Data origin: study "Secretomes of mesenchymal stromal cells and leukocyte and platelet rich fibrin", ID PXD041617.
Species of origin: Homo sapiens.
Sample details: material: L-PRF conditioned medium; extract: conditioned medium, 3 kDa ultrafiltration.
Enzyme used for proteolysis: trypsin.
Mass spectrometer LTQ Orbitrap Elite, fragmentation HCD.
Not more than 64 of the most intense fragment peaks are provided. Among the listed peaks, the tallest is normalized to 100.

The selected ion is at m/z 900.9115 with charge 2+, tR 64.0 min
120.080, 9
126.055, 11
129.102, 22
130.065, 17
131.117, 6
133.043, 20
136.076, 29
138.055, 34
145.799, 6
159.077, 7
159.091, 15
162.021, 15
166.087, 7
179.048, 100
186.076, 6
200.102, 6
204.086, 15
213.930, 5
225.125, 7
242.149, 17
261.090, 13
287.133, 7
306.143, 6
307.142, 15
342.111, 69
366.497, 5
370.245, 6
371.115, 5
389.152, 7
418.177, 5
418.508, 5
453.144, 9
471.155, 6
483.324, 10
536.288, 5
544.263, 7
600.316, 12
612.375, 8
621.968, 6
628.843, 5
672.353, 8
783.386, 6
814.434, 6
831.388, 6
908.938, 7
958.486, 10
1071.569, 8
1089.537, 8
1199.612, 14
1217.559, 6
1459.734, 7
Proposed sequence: IQKLESDVSAQMEYC[+57.0215] (high, 99%)
Mods: carbamidomethylation on C15
Monoisotopic mass: 1799.8070 Da
Mass error: +0.8 ppm
Intensity explained: 58%
Bonds covered: 10 of 14
Order not fixed by the main ion series: I1-Q2, S6-D7, V8-A10
Identified fragments:
Imm-C(cam): 133.043
Imm-Y: 136.076
int SA: 159.077
y1+: 179.048
int AQ: 200.102
b2-NH3+: 225.125
b2+: 242.149
int ME: 261.090
int SAQ: 287.133
y2+: 342.111
b3+: 370.245
int QME: 389.152
int SAQM: 418.177
y3-H2O+: 453.144
y3+: 471.155
b4+: 483.324
b10++: 536.288
b11++: 600.316
b5+: 612.375
b7+: 814.434
b10+: 1071.569
b11+: 1199.612
b13+: 1459.734